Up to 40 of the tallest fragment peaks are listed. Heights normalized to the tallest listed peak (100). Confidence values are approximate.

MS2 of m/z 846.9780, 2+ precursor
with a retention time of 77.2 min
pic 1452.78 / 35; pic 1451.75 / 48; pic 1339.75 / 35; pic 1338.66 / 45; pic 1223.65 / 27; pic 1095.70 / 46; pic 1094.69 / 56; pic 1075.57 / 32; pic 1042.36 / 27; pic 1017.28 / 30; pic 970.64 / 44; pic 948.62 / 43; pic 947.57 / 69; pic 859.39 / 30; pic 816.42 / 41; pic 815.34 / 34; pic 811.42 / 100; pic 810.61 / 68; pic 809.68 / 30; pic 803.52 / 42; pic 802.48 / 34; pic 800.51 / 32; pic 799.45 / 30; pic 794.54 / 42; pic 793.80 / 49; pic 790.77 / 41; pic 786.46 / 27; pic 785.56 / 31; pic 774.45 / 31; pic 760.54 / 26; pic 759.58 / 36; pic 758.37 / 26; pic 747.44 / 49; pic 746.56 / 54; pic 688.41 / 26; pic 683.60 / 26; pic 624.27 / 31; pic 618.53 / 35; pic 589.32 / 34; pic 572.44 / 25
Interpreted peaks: 624.27 -> y5, 947.57 -> y8, 1094.69 -> y9, 1223.65 -> y10, 1338.66 -> y11, 1451.75 -> y12, 746.56 -> b6, 859.39 -> b7, 948.62 -> y8 M+1, 1095.70 -> y9 M+1, 1339.75 -> y11 M+1, 1452.78 -> y12 M+1
First choice: IKLDEFLPIYSQVK
Confidence: 99%
Elemental formula: C81H129N17O22
Monoisotopic mass: 1691.9498 Da
Precursor error: -4.9 ppm
Intensity explained: 33%

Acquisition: The sample material stems from Drosophila melanogaster. The study identifies in vivo interaction partners of the toxic C9orf72 arginine-rich dipeptide repeat proteins (polyGR, polyPR) in adult Drosophila neurons. Tagged dipeptide proteins were expressed in adult neurons and purified by tandem affinity purification for LC-MS/MS, with polyGA as negative control and three independent replicates. The proteins had been digested by trypsin. For these measurements the instrument was LTQ Orbitrap Velos and fragmentation was done by CID. Fragment m/z values are accurate only to about 0.5.